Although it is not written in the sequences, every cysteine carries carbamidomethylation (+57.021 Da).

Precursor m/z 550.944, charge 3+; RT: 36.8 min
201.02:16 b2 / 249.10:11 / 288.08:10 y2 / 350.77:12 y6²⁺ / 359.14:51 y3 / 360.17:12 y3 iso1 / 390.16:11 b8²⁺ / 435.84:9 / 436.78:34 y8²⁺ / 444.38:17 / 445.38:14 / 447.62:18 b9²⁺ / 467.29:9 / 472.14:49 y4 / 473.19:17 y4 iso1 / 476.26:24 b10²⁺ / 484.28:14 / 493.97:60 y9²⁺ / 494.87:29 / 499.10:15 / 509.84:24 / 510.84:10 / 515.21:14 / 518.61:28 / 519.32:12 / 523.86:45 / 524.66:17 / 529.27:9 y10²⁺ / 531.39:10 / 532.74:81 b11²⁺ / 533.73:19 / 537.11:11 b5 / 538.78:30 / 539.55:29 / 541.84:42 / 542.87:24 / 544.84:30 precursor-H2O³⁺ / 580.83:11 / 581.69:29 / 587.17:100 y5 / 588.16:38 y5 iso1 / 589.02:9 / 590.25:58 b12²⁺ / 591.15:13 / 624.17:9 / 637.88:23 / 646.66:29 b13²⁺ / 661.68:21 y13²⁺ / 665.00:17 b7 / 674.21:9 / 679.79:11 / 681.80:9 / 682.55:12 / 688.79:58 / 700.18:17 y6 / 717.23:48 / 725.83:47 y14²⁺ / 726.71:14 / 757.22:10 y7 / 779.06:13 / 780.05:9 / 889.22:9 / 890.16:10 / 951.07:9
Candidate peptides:
- AEQAHGANN[Deamidated]GLDIALR: 95%
Modifications: deamidation on N9; Elemental formula: C68H111N23O25; Calculated mass: 1649.8121 Da; Share of listed intensity explained: 52%; Bonds covered: 12 of 15; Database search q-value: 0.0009; Observed mass: 1649.810 Da; Residues the ladder does not order: A1-E2, A4-H5, L15-R16

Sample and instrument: Proteins were proteolysed with trypsin. Peptide fragmentation: CID. Expect fragment mass errors of up to 0.5 m/z.